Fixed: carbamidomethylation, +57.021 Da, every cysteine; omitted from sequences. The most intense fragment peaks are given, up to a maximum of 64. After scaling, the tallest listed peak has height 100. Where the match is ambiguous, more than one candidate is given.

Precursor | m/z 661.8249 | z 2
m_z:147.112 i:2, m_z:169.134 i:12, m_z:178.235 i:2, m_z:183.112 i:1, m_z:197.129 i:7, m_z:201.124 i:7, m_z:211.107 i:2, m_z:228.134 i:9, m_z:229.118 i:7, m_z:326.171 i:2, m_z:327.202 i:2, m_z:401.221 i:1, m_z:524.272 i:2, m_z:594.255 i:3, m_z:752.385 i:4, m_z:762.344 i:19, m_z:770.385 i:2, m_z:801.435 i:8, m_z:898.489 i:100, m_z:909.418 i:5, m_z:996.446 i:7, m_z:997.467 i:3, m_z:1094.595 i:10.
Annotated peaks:
mz,ion
147.112,y1 +K
594.255,y5
762.344,y7 +PA
909.418,y8 +F
996.446,y9 +S
228.134,b2 +LN
327.202,b3 +V
211.107,b2-NH3
Top candidate: LNVSFPATGCQ[Deamidated]K
How sure: 0.95
Modified residues: deamidation on Q11 | Elemental formula: C57H91N15O19S | Theoretical neutral mass: 1321.6336 Da | Bond coverage: 6 of 11 | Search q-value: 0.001 | Residues the ladder does not order: L1-N2, P6-A7, T8-Q11

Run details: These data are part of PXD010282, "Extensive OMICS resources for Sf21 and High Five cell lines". Species listed for the study: Spodoptera frugiperda and Trichoplusia ni. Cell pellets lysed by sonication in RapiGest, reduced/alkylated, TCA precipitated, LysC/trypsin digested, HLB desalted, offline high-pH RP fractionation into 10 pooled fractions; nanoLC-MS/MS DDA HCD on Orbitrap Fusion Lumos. Sample conditions: strain: High Five; material: cells; extract: tryptic peptides, high pH reversed-phase prefractionated; method: MaxQuant Andromeda peak list, HCD FTMS. The sample was digested using trypsin. Fragments with a clear isotope pattern were recalculated as singly charged ions.